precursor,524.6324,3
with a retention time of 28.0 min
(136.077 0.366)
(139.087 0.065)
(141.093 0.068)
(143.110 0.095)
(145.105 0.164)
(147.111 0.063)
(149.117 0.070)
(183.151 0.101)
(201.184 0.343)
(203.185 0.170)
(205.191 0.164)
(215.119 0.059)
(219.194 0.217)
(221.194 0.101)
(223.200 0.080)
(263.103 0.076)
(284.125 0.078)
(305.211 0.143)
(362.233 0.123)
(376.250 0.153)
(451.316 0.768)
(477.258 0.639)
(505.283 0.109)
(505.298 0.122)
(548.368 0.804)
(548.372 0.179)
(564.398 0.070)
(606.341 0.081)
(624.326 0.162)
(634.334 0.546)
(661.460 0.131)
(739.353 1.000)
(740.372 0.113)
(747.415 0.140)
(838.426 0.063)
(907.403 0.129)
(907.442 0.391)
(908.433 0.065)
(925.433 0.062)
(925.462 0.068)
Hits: {"(+304.21)-GDFDVSVPK(+304.21)": 0.99}
PTMs: an iTRAQ 8-plex tag on the N-terminus and an iTRAQ 8-plex tag on K9
Calculated mass: 1570.8816 Da
Intensity explained: 43%
Bond coverage: 8 of 8
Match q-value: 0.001
Organism: Felis catus
Residues the ladder does not order: none
Labelled peaks: {"int(DF)": 263.103, "intact tag": 305.211, "b1": 362.233, "y1": 451.316, "b2": 477.258, "y2": 548.372, "b3": 624.326, "b4": 739.353, "b5": 838.426, "b6-H2O": 907.442, "b6": 925.462}

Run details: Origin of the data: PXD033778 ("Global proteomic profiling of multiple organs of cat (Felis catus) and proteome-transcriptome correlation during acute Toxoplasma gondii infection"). Sampled organism(s): Felis catus. Sample conditions: time: 7 days post-infection. Cleavage enzyme: trypsin. Mass spectrometer: TripleTOF 5600.